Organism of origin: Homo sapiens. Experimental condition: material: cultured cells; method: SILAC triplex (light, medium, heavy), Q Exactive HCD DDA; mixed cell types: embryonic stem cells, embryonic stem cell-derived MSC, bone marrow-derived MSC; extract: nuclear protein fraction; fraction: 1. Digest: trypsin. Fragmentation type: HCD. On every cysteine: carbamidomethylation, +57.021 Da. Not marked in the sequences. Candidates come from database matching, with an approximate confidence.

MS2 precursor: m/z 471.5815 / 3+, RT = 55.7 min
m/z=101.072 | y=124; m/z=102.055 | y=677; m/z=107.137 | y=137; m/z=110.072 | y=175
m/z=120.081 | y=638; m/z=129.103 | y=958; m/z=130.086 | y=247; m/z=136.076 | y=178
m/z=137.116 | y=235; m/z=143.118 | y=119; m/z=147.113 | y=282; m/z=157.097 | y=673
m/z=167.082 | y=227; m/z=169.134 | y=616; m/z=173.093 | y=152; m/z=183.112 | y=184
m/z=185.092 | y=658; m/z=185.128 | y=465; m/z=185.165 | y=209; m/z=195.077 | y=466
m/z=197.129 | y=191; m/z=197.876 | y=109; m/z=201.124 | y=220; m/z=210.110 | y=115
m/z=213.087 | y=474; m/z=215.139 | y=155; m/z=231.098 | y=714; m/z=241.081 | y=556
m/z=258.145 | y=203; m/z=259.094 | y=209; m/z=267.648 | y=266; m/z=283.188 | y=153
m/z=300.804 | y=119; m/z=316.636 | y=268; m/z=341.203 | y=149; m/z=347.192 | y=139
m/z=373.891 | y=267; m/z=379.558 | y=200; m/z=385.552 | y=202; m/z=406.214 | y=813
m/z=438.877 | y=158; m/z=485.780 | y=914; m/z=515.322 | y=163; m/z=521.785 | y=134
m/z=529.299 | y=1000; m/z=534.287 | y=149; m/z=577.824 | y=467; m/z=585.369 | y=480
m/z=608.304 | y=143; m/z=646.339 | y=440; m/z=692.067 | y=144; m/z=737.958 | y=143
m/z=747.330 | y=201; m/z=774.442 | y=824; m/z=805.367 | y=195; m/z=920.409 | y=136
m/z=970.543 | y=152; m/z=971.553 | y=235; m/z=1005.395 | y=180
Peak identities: 102.055 [a1] | 129.103 [y1-H2O] | 130.086 [y1-NH3] | 147.113 [y1] | 231.098 [a2] | 241.081 [b2-H2O] | 258.145 [y2-H2O] | 259.094 [b2] | 347.192 [y3] | 385.552 [y11³⁺] | 485.780 [y9²⁺] | 529.299 [y10²⁺] | 577.824 [y11²⁺] | 646.339 [y6] | 774.442 [y7] | 970.543 [y9]
Candidate sequences:
1. EEPSPVKAEVAEK (99%)
PTMs: none
Precursor error: +2.3 ppm
Matched intensity: 42%
Backbone bonds with an ion: 7 of 12
Taxon: Homo sapiens
Neutral mass: 1411.723 Da